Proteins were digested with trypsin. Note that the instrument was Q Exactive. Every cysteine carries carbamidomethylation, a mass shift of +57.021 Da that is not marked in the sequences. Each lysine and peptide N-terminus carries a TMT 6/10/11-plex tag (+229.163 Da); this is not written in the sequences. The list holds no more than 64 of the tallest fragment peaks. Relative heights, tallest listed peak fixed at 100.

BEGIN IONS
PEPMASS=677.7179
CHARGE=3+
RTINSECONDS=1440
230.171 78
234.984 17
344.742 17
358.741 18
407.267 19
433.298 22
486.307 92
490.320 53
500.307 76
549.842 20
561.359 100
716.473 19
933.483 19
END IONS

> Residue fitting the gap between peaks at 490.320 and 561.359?
The spacing comes out at 71.039. That corresponds to alanine (A), residue mass 71.037.

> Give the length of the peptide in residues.
A total of 12 residues.

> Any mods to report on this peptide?
Modifications to report: none.

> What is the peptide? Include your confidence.
KEPWVEQDAGGK
Reliability: secure

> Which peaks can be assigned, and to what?
561.359: y4
230.171: intact tag
500.307: b4++
490.320: y3
433.298: y2
549.842: b5++
716.473: b2
407.267: b3++
933.483: y7
358.741: b2++